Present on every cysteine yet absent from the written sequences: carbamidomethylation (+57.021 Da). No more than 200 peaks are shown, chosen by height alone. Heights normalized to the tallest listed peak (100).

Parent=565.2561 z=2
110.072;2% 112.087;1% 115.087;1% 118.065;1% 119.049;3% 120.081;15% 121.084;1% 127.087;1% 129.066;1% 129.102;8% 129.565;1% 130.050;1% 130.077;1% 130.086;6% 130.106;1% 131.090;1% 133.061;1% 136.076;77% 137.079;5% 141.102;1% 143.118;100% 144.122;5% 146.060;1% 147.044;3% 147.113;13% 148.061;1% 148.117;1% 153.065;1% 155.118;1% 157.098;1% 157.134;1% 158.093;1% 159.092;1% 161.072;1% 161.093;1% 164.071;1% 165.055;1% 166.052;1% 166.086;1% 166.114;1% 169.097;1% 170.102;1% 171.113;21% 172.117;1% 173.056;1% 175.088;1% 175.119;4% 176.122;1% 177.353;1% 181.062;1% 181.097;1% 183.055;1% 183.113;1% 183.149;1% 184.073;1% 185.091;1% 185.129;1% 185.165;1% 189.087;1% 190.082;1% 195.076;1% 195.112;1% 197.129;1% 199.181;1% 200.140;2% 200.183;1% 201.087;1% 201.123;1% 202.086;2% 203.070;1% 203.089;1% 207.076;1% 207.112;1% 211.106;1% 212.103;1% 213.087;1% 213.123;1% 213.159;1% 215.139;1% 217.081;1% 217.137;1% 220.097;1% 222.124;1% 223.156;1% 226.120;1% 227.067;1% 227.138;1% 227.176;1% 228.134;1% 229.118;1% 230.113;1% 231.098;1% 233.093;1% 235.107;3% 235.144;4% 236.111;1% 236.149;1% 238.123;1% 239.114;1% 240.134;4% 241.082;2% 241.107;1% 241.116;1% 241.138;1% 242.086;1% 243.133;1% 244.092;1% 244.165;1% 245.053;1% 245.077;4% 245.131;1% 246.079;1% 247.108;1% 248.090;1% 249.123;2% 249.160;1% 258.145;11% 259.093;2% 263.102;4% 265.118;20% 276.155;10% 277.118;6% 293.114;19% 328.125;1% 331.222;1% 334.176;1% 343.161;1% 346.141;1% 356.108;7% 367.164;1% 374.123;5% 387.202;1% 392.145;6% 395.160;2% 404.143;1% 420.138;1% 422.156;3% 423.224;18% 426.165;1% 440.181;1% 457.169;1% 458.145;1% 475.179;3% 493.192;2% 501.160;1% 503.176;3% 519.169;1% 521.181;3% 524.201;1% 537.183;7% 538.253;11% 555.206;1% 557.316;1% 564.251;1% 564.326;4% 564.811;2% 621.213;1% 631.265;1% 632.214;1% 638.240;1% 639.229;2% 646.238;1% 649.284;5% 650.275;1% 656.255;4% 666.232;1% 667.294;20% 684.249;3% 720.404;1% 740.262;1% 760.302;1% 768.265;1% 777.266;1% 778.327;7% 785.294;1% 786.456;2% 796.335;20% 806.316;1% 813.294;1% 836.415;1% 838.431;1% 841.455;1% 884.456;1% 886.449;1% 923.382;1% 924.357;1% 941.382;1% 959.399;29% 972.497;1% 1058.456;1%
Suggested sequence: AVYEEDFEK
P(correct): 99%
Also possible: none
Modified residues: none; Elemental formula: C51H72N10O19; Calculated monoisotopic mass: 1128.4975 Da; Mass error: +0.1 ppm; Bond coverage: 7 of 8; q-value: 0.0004; Stretches of unproven order: A1-V2
Peaks accounted for: 120.081 = F immonium | 121.084 = F immonium M+1 | 129.102 = y1-H2O+ | 130.086 = y1-NH3+ | 131.090 = y1-NH3+ M+1 | 136.076 = Y immonium | 137.079 = Y immonium M+1 | 143.118 = a2+ | 144.122 = a2+ M+1 | 147.113 = y1+ | 148.117 = y1+ M+1 | 171.113 = b2+ | 172.117 = b2+ M+1 | 217.081 = int ED-CO | 227.067 = int ED-H2O | 231.098 = int EE-CO | 235.107 = int DF-CO | 236.111 = int DF-CO M+1 | 241.082 = int EE-H2O | 245.077 = int ED | 246.079 = int ED M+1 | 249.123 = int FE-CO | 258.145 = y2-H2O+ | 259.093 = int EE | 263.102 = int DF | 265.118 = int YE-CO | 276.155 = y2+ | 277.118 = int FE | 293.114 = int YE | 334.176 = b3+ | 392.145 = int EDF | 404.143 = int YEE-H2O | 422.156 = int YEE | 423.224 = y3+ | 537.183 = int YEED | 538.253 = y4+ | 649.284 = y5-H2O+ | 667.294 = y5+ | 778.327 = y6-H2O+ | 796.335 = y6+ | 941.382 = y7-H2O+ | 959.399 = y7+

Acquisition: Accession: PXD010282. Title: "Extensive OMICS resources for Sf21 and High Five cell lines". Species listed for the study: Spodoptera frugiperda and Trichoplusia ni. Sample details: strain: Sf21; material: cells; extract: tryptic peptides, high pH reversed-phase prefractionated; method: MaxQuant Andromeda peak list, HCD FTMS. The digest was prepared with trypsin. Fragment peaks have been charge-reduced to 1+ wherever their charge could be determined.